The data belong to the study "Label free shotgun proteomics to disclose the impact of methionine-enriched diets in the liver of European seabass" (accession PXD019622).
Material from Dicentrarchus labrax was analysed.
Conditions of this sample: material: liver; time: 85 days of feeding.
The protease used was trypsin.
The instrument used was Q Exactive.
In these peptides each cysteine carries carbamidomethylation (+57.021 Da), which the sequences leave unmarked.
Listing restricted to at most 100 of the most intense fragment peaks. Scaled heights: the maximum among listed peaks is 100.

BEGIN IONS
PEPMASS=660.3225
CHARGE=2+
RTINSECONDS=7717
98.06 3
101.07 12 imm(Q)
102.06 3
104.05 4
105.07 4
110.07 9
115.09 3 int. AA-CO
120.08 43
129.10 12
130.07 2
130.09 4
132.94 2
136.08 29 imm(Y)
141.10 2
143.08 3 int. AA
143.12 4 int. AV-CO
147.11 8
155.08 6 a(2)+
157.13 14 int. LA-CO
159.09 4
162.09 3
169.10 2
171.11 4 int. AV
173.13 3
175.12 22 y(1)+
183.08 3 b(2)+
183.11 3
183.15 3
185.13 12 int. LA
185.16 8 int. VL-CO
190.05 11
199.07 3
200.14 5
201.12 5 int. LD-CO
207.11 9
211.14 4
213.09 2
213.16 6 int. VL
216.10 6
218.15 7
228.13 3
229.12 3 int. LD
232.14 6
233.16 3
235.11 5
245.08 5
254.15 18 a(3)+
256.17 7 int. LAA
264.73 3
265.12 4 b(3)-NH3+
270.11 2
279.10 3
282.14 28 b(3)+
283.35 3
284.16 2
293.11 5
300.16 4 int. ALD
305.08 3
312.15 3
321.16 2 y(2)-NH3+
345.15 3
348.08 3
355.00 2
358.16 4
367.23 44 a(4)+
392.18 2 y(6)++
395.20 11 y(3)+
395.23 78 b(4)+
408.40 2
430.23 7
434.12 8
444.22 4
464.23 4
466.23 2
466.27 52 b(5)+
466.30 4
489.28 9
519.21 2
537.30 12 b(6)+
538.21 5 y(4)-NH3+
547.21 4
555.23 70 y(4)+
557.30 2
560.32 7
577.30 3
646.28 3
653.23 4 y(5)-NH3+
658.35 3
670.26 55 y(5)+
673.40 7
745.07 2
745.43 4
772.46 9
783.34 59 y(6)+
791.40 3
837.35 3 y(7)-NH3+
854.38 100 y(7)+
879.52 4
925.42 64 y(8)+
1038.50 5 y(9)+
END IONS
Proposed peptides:
1) (pyro)-QAVLAALDCGYR (prob. 99%)
Modified residues: cyclisation to pyroglutamate on the N-terminus | Elemental formula: C57H90N16O18S | Calculated mass: 1318.6340 Da | Precursor mass error: -2.7 ppm | Matched intensity: 71% | Bonds covered: 9 of 11 | Species: Dicentrarchus labrax | Observed mass: 1318.630 Da